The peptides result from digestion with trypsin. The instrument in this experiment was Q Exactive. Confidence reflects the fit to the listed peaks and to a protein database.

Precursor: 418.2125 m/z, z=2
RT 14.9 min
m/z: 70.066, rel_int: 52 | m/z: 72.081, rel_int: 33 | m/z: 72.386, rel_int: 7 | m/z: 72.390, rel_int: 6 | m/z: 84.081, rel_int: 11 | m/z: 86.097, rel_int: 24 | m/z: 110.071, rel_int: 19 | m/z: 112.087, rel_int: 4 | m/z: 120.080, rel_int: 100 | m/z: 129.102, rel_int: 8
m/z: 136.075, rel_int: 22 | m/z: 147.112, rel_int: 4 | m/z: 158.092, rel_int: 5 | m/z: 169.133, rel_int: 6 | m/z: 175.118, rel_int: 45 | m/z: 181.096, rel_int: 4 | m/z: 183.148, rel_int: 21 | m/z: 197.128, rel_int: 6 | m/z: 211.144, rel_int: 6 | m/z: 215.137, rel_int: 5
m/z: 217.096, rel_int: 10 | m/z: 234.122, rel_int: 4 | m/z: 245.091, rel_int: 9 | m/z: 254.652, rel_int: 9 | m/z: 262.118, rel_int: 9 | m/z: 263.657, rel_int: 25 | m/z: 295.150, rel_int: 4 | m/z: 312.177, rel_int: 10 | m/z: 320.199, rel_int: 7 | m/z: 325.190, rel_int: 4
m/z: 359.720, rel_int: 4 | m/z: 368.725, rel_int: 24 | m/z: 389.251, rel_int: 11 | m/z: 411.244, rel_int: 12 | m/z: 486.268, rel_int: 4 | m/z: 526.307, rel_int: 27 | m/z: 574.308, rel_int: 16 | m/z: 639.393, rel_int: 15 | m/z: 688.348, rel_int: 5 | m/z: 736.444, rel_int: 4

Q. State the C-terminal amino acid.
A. R = arginine.

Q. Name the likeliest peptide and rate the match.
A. {"FNGERGR": 0.85}

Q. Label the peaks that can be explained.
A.
112.087,R-NH3 immonium
120.080,F immonium
158.092,y1-NH3
175.118,y1
234.122,a2
245.091,b2-NH3
262.118,b2
574.308,y5
688.348,y6
Further peaks fit a co-eluting peptide: VPLHTLR, charge 2, m/z 418.26; its peaks: b2 197.128, y3 389.251, y4 526.307, y5 639.393, y6 736.444